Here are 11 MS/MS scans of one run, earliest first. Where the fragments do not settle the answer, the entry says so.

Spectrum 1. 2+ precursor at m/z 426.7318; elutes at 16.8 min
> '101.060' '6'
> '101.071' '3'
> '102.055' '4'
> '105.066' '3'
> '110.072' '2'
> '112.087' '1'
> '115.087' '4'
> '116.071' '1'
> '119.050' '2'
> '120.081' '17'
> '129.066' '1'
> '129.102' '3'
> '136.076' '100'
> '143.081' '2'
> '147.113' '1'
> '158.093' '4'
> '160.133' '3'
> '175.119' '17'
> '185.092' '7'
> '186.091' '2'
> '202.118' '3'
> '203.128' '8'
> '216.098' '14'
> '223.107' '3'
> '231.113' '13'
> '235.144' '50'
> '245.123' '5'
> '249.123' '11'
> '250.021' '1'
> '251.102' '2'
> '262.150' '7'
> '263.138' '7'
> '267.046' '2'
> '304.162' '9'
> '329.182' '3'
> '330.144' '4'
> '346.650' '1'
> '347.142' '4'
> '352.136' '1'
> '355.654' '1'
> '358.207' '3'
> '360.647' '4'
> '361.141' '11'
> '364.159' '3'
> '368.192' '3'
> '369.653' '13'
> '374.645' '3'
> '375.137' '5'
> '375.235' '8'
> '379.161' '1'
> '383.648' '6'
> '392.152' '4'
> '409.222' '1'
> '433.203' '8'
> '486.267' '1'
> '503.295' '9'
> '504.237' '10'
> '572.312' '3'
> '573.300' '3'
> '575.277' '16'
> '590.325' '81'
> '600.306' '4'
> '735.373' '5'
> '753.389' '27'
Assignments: 175.12 -> y1+ +R | 262.15 -> y2+ +S | 375.24 -> y3+ +I | 503.30 -> y4+ +Q | 590.33 -> y5+ +S | 753.39 -> y6+ +Y | 263.14 -> b2+ +VY | 158.09 -> y1-NH3+ | 245.12 -> y2-NH3+ | 358.21 -> y3-NH3+ | 486.27 -> y4-NH3+ | 572.31 -> y5-H2O+ | 735.37 -> y6-H2O+ | 368.19 -> y6-H2O++ | 573.30 -> b5-H2O+ | 235.14 -> a2+ | 216.10 -> internal SQ | 223.11 -> internal YS-CO | 251.10 -> internal YS | 329.18 -> internal SQI | 379.16 -> internal YSQ | 101.07 -> immonium Q | 112.09 -> immonium R-NH3 | 136.08 -> immonium Y
Candidate peptides: {"VYSQISR": "99%"}
Precursor mass error: -1.3 ppm | Intensity explained: 64% | Backbone bonds with an ion: 6 of 6 | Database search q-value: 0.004 | Measured neutral mass: 851.449 Da

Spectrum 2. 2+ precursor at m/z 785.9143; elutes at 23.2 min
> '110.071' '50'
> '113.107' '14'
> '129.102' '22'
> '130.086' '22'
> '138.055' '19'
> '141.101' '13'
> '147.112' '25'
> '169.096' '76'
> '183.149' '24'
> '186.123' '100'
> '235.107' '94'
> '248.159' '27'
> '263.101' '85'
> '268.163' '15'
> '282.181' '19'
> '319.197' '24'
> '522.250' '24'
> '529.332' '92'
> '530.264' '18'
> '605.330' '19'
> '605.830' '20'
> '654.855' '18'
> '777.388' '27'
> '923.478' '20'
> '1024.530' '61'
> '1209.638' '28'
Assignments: 147.11 -> y1+ +K | 248.16 -> y2+ +T | 319.20 -> y3+ +A | 529.33 -> y5+ +PL | 923.48 -> y8+ +EQH | 1024.53 -> y9+ +T | 1209.64 -> y10+ +K(cam) | 605.33 -> y10++ | 654.86 -> y11++ +V | 263.10 -> b2+ +DF | 129.10 -> y1-H2O+ | 130.09 -> y1-NH3+ | 530.26 -> b4-NH3+ | 235.11 -> a2+ | 282.18 -> internal PLA | 110.07 -> immonium H | 605.83 -> y10++ M+1
Candidate peptides: {"DFVK(cam)TEQHPLATK": "90%"}
Precursor mass error: -0.7 ppm | Intensity explained: 67% | Backbone bonds with an ion: 8 of 12 | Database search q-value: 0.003 | Measured neutral mass: 1569.814 Da

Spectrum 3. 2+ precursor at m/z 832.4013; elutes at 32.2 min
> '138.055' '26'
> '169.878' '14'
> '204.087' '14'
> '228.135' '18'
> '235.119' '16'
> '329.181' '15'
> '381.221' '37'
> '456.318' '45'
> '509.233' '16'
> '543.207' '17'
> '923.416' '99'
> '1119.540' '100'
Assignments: 381.22 -> y3+ +PHK | 923.42 -> y9+ | 1119.54 -> y11+ +PV | 228.14 -> b3+ +GGL | 329.18 -> b4+ +T | 235.12 -> internal PH | 543.21 -> internal PTGGDD
Candidate peptides: {"GGLTTDPVPTGGDDPHK": "90%"}
Precursor mass error: +1.9 ppm | Intensity explained: 72% | Backbone bonds with an ion: 5 of 16 | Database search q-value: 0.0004 | Measured neutral mass: 1662.788 Da

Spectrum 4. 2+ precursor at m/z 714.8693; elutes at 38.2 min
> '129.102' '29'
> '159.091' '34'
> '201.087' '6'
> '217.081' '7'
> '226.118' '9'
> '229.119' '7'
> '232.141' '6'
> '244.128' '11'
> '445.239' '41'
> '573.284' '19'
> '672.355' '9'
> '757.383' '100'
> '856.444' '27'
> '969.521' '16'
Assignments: 232.14 -> y2+ +GR | 757.38 -> y7+ | 856.44 -> y8+ +V | 969.52 -> y9+ +L | 217.08 -> b2+ +SE | 573.28 -> b5+ +DKL | 672.36 -> b6+ +V | 244.13 -> internal DK
Candidate peptides: {"SEDKLVPEGIEGR": "90%"}
Precursor mass error: -1.1 ppm | Intensity explained: 61% | Backbone bonds with an ion: 5 of 12 | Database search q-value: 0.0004 | Measured neutral mass: 1427.724 Da

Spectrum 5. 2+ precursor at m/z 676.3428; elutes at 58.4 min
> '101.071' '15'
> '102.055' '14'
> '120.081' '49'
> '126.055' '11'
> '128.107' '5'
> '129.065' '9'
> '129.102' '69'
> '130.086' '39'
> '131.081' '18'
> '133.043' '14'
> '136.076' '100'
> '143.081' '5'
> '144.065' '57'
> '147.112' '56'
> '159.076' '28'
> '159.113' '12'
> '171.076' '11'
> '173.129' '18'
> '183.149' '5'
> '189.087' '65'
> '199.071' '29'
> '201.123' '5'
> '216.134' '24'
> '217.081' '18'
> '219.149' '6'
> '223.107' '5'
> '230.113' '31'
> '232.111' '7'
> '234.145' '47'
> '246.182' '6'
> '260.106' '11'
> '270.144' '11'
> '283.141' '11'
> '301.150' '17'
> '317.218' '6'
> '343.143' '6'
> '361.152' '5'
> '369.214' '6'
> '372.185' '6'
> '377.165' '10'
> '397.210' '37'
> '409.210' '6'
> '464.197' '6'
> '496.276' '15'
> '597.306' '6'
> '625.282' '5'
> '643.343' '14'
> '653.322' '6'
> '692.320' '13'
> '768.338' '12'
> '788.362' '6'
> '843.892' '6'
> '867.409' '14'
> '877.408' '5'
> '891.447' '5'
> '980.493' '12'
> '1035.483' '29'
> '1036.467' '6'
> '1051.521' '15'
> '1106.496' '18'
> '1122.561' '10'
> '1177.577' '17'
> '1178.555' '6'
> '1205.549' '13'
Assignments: 147.11 -> y1+ +K | 246.18 -> y2+ +V | 317.22 -> y3+ +A | 768.34 -> y8+ | 867.41 -> y9+ +V | 980.49 -> y10+ +L | 1051.52 -> y11+ +A | 1122.56 -> y12+ +A | 597.31 -> y13++ +A | 159.08 -> b2+ +SA | 230.11 -> b3+ +A | 301.15 -> b4+ +A | 372.19 -> b5+ +A | 1035.48 -> b12+ | 1106.50 -> b13+ +A | 1205.55 -> b14+ +V | 129.10 -> y1-H2O+ | 130.09 -> y1-NH3+ | 283.14 -> b4-H2O+ | 131.08 -> a2+ | 1177.58 -> a14+
Candidate peptides: {"SAAAALVDAGADAVK with a sodium ion in place of a proton (+21.982 Da); the site is not settled": "90%"}
Measured neutral mass: 1350.671 Da

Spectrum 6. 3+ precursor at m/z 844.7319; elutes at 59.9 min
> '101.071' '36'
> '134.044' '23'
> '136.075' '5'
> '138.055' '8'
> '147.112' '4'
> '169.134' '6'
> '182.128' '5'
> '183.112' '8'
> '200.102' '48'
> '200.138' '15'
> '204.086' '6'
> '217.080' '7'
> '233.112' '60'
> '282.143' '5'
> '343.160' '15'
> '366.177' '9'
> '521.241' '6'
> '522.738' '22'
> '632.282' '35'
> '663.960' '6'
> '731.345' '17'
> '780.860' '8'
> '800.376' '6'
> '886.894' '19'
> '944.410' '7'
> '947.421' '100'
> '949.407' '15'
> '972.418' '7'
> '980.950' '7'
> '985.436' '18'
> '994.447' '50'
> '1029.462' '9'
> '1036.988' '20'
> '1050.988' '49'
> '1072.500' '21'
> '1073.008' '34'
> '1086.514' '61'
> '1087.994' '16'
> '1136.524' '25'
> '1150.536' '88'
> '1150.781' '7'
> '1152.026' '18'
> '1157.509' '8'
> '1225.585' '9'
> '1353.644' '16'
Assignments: 134.04 -> y1+ +D | 233.11 -> y2+ +V | 632.28 -> b6+ | 731.35 -> b7+ +V | 366.18 -> b7++ | 947.42 -> b9+ +TD | 522.74 -> b10++ +P | 780.86 -> b14++ | 886.89 -> b16++ +PD | 994.45 -> b18++ +NT | 1050.99 -> b19++ +L | 1086.51 -> b20++ +A | 1150.54 -> b21++ +Q | 343.16 -> y3-H2O+ | 985.44 -> b18-H2O++ | 200.10 -> internal AQ | 217.08 -> internal SE | 101.07 -> immonium Q
Candidate peptides: {"RSEAGMVTDPVTC(cam)RPDNTLAQVD": "99%"}
Precursor mass error: -0.2 ppm | Intensity explained: 69% | Backbone bonds with an ion: 11 of 22 | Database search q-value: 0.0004 | Measured neutral mass: 2531.174 Da

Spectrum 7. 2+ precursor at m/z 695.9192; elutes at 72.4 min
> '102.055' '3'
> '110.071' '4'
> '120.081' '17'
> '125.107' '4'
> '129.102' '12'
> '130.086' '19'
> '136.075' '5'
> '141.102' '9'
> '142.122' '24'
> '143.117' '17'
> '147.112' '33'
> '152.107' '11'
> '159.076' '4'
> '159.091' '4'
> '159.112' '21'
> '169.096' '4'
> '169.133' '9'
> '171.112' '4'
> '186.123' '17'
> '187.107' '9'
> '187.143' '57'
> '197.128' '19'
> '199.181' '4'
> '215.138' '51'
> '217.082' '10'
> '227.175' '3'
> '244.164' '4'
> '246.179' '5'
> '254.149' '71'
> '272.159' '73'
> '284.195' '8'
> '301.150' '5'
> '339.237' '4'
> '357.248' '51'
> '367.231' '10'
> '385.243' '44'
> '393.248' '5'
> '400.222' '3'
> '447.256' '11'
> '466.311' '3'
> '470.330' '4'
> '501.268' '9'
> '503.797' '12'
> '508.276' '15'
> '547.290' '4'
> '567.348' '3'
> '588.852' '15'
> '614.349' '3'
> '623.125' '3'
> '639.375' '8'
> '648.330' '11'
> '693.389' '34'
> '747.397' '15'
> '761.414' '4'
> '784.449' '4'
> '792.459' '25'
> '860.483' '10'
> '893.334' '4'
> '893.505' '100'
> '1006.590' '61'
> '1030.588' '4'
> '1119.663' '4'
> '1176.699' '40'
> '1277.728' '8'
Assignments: 147.11 -> y1+ +K | 246.18 -> y2+ +V | 393.25 -> y3+ +F | 508.28 -> y4+ +D | 693.39 -> y5+ +K(cam) | 792.46 -> y6+ +V | 893.51 -> y7+ +T | 447.26 -> y7++ | 1006.59 -> y8+ +I | 503.80 -> y8++ | 1119.66 -> y9+ +L | 1176.70 -> y10+ +G | 588.85 -> y10++ | 1277.73 -> y11+ +T | 639.38 -> y11++ | 215.14 -> b2+ +LT | 272.16 -> b3+ +G | 385.24 -> b4+ +L | 129.10 -> y1-H2O+ | 130.09 -> y1-NH3+ | 197.13 -> b2-H2O+ | 254.15 -> b3-H2O+ | 367.23 -> b4-H2O+ | 614.35 -> b11-NH3++ | 187.14 -> a2+ | 244.16 -> a3+ | 357.25 -> a4+ | 143.12 -> internal GL-CO | 159.08 -> internal TG | 171.11 -> internal GL | 199.18 -> internal LI-CO | 227.18 -> internal LI | 284.20 -> internal GLI | 301.15 -> internal K(cam)D | 501.27 -> internal TVK(cam)D | 120.08 -> immonium F
Candidate peptides: {"LTGLITVK(cam)DFVK": "75%"}
Measured neutral mass: 1389.824 Da

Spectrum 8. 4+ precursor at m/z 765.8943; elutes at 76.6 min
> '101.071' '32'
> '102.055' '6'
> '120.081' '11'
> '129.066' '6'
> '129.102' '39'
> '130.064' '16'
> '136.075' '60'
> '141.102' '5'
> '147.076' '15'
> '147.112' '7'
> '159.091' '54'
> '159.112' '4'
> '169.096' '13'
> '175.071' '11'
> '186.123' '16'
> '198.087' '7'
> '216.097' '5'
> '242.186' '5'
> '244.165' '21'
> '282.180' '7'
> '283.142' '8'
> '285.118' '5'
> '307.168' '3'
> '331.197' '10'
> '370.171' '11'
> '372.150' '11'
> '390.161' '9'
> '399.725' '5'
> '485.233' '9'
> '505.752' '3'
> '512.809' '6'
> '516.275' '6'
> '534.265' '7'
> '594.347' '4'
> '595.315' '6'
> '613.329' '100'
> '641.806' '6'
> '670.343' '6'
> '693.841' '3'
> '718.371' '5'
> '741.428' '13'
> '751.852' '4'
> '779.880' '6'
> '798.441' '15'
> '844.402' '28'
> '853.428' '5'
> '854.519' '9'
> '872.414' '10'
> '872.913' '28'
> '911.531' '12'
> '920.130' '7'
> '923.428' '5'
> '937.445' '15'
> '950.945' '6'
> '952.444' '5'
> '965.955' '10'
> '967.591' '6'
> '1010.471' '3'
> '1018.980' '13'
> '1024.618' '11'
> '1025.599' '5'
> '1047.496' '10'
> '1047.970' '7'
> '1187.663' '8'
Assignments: 147.11 -> y1+ +K | 244.17 -> y2+ +P | 331.20 -> y3+ +S | 516.28 -> y5+ +GQ | 613.33 -> y6+ +P | 307.17 -> y6++ | 741.43 -> y7+ +K | 670.34 -> y17+++ | 175.07 -> b2+ +SS | 390.16 -> b4+ +QS | 129.10 -> y1-H2O+ | 595.32 -> y6-H2O+ | 285.12 -> b3-H2O+ | 372.15 -> b4-H2O+ | 485.23 -> b5-H2O+ | 147.08 -> a2+ | 198.09 -> internal SQ-H2O | 216.10 -> internal SQ | 370.17 -> internal PGQS | 101.07 -> immonium Q | 102.06 -> immonium E | 136.08 -> immonium Y | 159.09 -> immonium W
Candidate peptides: {"SSQSILYRNGNTYLEWYLQKPGQSPK via the M+3 peak": "85%"}
Intensity explained: 56% | Backbone bonds with an ion: 9 of 25 | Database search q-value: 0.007 | Measured neutral mass: 3059.548 Da (M+3 peak)

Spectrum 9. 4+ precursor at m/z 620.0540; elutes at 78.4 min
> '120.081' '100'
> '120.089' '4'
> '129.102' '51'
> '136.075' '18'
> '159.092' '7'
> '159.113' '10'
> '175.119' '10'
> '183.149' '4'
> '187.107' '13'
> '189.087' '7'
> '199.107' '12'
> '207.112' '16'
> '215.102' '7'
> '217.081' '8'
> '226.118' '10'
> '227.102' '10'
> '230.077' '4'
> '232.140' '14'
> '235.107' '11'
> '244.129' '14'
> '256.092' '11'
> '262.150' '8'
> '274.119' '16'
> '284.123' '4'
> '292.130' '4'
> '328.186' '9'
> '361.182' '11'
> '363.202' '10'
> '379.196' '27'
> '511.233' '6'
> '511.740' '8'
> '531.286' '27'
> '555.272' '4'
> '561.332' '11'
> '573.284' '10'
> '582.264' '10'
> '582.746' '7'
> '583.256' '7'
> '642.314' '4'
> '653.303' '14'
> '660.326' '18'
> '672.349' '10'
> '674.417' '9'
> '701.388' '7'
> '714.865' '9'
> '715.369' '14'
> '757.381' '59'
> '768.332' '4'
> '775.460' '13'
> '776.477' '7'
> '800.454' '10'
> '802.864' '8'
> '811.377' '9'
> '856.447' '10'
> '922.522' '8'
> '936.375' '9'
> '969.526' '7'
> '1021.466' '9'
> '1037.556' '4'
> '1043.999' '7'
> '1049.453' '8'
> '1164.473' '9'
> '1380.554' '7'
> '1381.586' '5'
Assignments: 175.12 -> y1+ +R | 232.14 -> y2+ +G | 361.18 -> y3+ +E | 531.29 -> y5+ +GI | 660.33 -> y6+ +E | 757.38 -> y7+ +P | 379.20 -> y7++ | 856.45 -> y8+ +V | 969.53 -> y9+ +L | 714.87 -> y13++ | 582.26 -> b4+ | 653.30 -> b5+ +A | 768.33 -> b6+ +D | 936.38 -> b8+ +D(-h2o)A | 1049.45 -> b9+ +L | 1380.55 -> b12+ +SED | 811.38 -> b14++ +KL | 642.31 -> y6-H2O+ | 802.86 -> b14-NH3++ | 1021.47 -> a9+ | 189.09 -> internal SE-CO | 199.11 -> internal PE-CO | 217.08 -> internal SE | 227.10 -> internal PE | 244.13 -> internal DK | 284.12 -> internal PEG | 120.08 -> immonium F | 136.08 -> immonium Y | 715.37 -> y13++ M+1
Candidate peptides: {"DRYFADD(-h2o)ALSEDKLVPEGIEGR": "80%", "DRYFAD(-h2o)DALSEDKLVPEGIEGR": "5%"}
Measured neutral mass: 2476.187 Da

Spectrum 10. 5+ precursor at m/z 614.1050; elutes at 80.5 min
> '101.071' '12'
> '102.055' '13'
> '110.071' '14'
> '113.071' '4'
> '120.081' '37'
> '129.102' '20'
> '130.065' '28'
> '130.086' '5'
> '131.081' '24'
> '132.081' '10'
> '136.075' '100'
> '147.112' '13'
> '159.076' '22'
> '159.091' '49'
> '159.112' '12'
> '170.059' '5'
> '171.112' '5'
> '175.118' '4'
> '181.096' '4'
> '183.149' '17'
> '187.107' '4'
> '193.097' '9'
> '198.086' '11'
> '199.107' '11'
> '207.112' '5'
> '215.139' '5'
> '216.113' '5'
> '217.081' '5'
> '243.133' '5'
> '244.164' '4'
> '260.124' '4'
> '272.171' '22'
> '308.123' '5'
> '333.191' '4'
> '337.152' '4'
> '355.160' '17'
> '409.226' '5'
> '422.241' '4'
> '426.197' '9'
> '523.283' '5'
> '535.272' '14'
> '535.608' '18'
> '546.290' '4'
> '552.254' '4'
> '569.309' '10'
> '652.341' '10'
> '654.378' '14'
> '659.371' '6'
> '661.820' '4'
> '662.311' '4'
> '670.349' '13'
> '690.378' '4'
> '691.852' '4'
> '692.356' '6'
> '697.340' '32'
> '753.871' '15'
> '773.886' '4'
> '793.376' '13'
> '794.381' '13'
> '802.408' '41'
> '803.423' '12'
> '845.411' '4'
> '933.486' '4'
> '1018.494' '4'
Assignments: 175.12 -> y1+ +R | 272.17 -> y2+ +P | 409.23 -> y3+ +H | 546.29 -> y4+ +H | 659.37 -> y5+ +I | 661.82 -> y12++ | 697.34 -> y13++ +A | 753.87 -> y14++ +I | 802.41 -> y15++ +P | 535.27 -> y15+++ | 199.11 -> b2+ +TP | 523.28 -> b6+ | 670.35 -> b7+ +F | 1018.49 -> b10+ +YQG | 181.10 -> b2-H2O+ | 652.34 -> b7-H2O+ | 171.11 -> a2+ | 131.08 -> internal SA-CO | 159.08 -> internal SA | 260.12 -> internal SAT | 355.16 -> internal N(-nh3)GSL | 422.24 -> internal PPAGV | 569.31 -> internal PPAGVF | 101.07 -> immonium Q | 110.07 -> immonium H | 120.08 -> immonium F | 136.08 -> immonium Y | 159.09 -> immonium W | 535.61 -> y15+++ M+1
Candidate peptides: {"TPPAGVFYQGWSATPIAN(-nh3)GSLGHDIHHPR": "35%"}
Measured neutral mass: 3065.489 Da

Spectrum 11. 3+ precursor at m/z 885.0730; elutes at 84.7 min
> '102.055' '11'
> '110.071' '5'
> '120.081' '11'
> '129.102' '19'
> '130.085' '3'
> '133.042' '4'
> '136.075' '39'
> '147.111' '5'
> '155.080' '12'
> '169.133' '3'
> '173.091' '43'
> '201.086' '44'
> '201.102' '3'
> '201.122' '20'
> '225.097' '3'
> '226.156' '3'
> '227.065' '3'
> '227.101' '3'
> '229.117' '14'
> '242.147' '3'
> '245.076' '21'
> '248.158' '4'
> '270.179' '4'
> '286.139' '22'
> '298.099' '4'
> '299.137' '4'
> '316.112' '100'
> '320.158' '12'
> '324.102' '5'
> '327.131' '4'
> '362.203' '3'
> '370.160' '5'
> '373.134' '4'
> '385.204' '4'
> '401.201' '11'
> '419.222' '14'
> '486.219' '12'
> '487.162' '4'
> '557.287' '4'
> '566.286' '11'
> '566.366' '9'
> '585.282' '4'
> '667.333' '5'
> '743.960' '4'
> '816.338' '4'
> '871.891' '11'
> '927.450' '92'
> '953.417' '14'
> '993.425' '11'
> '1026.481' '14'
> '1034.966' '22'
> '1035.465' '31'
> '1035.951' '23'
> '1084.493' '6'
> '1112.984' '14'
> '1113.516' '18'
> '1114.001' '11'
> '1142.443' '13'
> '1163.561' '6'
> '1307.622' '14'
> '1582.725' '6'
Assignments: 147.11 -> y1+ +K | 248.16 -> y2+ +T | 362.20 -> y4+ +GG | 419.22 -> y5+ +G | 566.29 -> y6+ +F | 667.33 -> y7+ +T | 927.45 -> y9+ +PY | 1163.56 -> y11+ +HV | 1307.62 -> y13+ +GS | 1582.73 -> y15+ +FQ | 871.89 -> y16++ +C(cam) | 953.42 -> y17++ +Y | 1034.97 -> y18++ +Y | 1084.49 -> y19++ +V | 1112.98 -> y20++ +G | 201.09 -> b2+ +AE | 316.11 -> b3+ +D | 486.22 -> b5+ +LG | 585.28 -> b6+ +V | 129.10 -> y1-H2O+ | 130.09 -> y1-NH3+ | 298.10 -> b3-H2O+ | 1035.47 -> b18-H2O++ | 1035.95 -> b18-NH3++ | 173.09 -> a2+ | 557.29 -> a6+ | 201.12 -> internal DL-CO | 225.10 -> internal SH | 227.07 -> internal ED-H2O | 229.12 -> internal DL | 245.08 -> internal ED | 270.18 -> internal LGV | 286.14 -> internal DLG | 299.14 -> internal YY-CO | 320.16 -> internal GVY | 327.13 -> internal YY | 385.20 -> internal DLGV | 487.16 -> internal YYC(cam) | 102.06 -> immonium E | 110.07 -> immonium H | 120.08 -> immonium F | 133.04 -> immonium C(cam) | 136.08 -> immonium Y
Candidate peptides: {"AEDLGVYYC(cam)FQGSHVPYTFGGGTK": "99%"}
Precursor mass error: +0.6 ppm | Intensity explained: 84% | Backbone bonds with an ion: 17 of 23 | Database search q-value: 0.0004 | Measured neutral mass: 2652.197 Da

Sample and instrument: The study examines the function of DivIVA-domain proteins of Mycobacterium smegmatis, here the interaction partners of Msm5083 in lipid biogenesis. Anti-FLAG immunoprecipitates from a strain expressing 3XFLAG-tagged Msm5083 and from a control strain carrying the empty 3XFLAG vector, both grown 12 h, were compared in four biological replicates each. Recorded for this sample: organism: Mycobacterium smegmatis; material: cell lysate immunoprecipitate; treatment: anti-FLAG pull-down; time: 12 h growth. The protease used was trypsin. Instrument: orbitrap, HCD.